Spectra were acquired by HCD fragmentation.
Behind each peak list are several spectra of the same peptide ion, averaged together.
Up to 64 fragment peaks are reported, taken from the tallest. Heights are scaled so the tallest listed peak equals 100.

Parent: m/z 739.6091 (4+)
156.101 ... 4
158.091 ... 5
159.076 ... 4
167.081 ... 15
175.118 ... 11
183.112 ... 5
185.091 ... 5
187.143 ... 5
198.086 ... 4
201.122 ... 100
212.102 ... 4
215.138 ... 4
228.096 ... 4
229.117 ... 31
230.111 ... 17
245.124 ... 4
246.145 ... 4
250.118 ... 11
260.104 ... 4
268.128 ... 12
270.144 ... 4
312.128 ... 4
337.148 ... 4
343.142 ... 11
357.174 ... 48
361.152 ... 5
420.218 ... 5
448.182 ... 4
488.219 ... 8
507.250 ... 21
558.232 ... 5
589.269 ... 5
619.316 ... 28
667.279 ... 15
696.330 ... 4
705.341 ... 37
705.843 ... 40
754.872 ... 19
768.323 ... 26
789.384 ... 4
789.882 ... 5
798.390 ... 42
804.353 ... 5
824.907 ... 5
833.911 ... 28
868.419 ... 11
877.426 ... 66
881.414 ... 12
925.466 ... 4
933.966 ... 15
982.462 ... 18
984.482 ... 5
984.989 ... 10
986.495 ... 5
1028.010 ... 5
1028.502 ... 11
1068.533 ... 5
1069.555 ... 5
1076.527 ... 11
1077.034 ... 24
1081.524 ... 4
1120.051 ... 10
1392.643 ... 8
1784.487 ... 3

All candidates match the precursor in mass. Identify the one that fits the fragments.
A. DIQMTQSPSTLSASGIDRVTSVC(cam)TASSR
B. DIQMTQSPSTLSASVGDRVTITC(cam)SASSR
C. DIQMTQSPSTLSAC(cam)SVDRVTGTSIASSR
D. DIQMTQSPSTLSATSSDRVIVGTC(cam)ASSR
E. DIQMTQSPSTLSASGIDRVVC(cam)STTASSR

B; DIQMTQSPSTLSASVGDRVTITC(cam)SASSR. b and y ions matched in the spectrum: 16 for A, 24 for B, 15 for C, 15 for D and 16 for E.

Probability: 99%
Peaks accounted for: 158.091 [y1-NH3], 159.076 [int SA], 167.081 [int SP-H2O], 175.118 [y1], 185.091 [int SP], 187.143 [int TL-CO], 201.122 [a2], 212.102 [int TQ-H2O], 215.138 [int TL], 229.117 [b2], 230.111 [int TQ], 245.124 [y2-NH3], 260.104 [int QM], 343.142 [int QMT-H2O], 357.174 [b3], 361.152 [int QMT], 420.218 [y4], 448.182 [int MTQS], 488.219 [b4], 507.250 [y5], 589.269 [b5], 619.316 [y11++], 667.279 [y6], 696.330 [y13-H2O++], 705.341 [y13++], 705.843 [y13++ iso1], 754.872 [y14++], 768.323 [y7], 789.384 [y15-H2O++], 789.882 [y15-NH3++], 798.390 [y15++], 804.353 [b7], 824.907 [y16-H2O++], 833.911 [y16++], 868.419 [y17-H2O++], 877.426 [y17++], 881.414 [y8], 933.966 [y18++], 982.462 [y9], 984.482 [y19++], 984.989 [y19++ iso1], 1028.010 [y20++], 1028.502 [y20++ iso1], 1076.527 [y21++], 1077.034 [y21++ iso1], 1081.524 [y10], 1120.051 [y22++], 1392.643 [y13-NH3]